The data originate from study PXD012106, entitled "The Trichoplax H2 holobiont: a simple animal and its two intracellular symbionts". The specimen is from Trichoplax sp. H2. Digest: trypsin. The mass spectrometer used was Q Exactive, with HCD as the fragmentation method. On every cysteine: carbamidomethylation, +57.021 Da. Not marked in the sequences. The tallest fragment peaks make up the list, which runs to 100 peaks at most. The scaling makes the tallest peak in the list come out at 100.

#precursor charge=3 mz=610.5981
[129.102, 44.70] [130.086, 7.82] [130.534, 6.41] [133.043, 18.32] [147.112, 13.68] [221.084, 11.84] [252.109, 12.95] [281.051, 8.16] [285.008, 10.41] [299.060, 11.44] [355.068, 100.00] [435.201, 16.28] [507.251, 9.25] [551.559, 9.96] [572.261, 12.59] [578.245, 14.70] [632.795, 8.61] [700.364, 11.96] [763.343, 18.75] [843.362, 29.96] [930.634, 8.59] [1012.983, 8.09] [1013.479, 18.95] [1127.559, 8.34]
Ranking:
1) GSCNFHNPTDKHCQK (confidence 99%)
Molecular formula: C74H112N26O25S2 | Theoretical neutral mass: 1828.7733 Da | Precursor mass error: -0.5 ppm | Intensity explained: 50% | Backbone bonds with an ion: 8 of 14 | Neutral mass: 1828.772 Da | Stretches of unproven order: G1-S2, N4-F5, H6-N7, P8-D10, C13-Q14
Annotation:
ion	m/z
y1	147.11
y3	435.20
y4	572.26
y5	700.36
y8	1013.48
y8++	507.25
y10++	632.80
y12++	763.34
y13++	843.36
y1-H2O	129.10
y1-NH3	130.09
imm C(cam)	133.04